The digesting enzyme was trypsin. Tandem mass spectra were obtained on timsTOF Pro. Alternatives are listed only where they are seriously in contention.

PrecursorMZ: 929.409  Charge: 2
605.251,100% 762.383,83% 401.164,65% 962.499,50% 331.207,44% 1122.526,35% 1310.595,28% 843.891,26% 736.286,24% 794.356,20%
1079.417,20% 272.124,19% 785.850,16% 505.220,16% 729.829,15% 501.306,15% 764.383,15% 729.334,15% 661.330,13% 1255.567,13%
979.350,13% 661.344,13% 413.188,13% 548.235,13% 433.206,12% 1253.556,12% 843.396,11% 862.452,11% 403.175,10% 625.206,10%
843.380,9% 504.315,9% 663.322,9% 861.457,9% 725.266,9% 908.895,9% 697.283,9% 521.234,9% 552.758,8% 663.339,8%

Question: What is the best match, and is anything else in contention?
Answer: {"[Carbamyl]-EVEFGMC[Carbamidomethyl]TVTC[Carbamidomethyl]GIGVR": "fairly confident"}

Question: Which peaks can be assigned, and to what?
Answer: 605.251 b5 | 762.383 y7 | 401.164 b3 | 962.499 y9 | 331.207 y3 | 1122.526 y10 | 1310.595 y12 | 736.286 b6 | 272.124 b2 | 729.829 y13^2+ isotope | 501.306 y5 | 729.334 y13^2+ | 979.350 b8-H2O | 661.344 y6 | 548.235 b4 | 433.206 int. VEFG | 1253.556 y11 | 843.396 y15^2+ | 861.457 y8 | 552.758 y10-H2O^2+

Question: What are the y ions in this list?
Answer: y3, y5, y6, y7, y8, y9, y10, y11, y12, y13 and y15.